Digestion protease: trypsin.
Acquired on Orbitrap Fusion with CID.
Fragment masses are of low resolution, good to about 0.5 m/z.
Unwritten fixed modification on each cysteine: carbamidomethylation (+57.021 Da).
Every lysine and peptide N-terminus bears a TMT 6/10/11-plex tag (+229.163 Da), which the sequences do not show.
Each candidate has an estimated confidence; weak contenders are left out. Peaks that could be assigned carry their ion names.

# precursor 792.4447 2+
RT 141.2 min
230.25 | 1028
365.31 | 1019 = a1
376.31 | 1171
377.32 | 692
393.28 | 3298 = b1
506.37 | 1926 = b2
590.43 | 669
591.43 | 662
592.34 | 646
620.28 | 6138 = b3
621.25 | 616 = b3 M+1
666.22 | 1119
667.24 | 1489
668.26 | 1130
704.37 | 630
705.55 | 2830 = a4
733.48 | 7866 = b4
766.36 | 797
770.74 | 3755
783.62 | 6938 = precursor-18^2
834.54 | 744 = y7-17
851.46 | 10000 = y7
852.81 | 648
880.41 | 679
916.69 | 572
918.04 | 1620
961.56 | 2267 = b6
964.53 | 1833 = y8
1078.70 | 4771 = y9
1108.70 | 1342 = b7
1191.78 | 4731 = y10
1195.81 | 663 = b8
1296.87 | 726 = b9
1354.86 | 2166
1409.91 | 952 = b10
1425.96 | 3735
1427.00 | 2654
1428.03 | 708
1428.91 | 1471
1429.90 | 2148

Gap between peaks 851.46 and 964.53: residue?
Between the peaks lies a gap of 113.07, matching leucine or isoleucine (L/I), for which the residue mass is 113.08.

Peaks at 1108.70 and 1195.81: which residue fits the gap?
Observed difference: 87.11. Matching residue: serine (S). Residue mass: 87.03.

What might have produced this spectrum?
YLNIPMFSTLR 99%

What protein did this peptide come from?
Sugar-phosphate:phosphate translocator (PAPYR_178, A0ABQ8UV30), residues 96 to 106.

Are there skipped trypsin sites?
No.